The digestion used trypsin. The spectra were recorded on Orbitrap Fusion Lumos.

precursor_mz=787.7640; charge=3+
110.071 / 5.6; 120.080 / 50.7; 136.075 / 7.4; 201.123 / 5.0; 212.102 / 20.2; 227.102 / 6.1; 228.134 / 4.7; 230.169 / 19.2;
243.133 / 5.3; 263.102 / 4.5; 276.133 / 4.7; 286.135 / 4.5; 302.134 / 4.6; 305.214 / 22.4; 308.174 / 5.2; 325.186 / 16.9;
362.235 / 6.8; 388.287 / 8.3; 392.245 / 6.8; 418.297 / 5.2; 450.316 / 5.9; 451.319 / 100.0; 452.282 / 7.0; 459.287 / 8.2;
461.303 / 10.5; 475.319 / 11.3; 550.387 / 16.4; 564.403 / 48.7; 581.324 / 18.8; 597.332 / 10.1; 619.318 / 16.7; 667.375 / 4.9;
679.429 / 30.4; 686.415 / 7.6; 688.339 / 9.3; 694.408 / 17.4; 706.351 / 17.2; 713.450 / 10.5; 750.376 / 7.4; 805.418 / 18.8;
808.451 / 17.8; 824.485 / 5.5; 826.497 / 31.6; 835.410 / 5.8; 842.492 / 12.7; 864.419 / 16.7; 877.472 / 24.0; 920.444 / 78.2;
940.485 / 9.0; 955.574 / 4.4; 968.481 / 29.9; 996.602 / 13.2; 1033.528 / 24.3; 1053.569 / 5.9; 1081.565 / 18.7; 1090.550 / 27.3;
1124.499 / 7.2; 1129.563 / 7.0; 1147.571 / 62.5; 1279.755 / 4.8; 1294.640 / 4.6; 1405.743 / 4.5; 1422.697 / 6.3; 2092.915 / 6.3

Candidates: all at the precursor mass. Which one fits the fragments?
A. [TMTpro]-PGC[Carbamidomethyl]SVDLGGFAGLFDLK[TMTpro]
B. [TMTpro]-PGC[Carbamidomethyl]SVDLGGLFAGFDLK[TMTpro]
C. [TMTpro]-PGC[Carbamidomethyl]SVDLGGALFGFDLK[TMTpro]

A fits best.

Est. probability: 0.98
Identified fragments: imm(F) = 120.080 | int(LGG) = 228.134 | int(FD) = 263.102 | int(GFA) = 276.133 | int(SVD) = 302.134 | intact tag = 305.214 | y1 = 451.319 | b2 = 459.287 | y2 = 564.403 | b3 = 619.318 | y3 = 679.429 | b4-18 = 688.339 | b4 = 706.351 | b5 = 805.418 | y4 = 826.497 | b6 = 920.444 | y6 = 996.602 | b7 = 1033.528 | b8 = 1090.550 | b9-18 = 1129.563 | b9 = 1147.571 | b10 = 1294.640 | b12 = 1422.697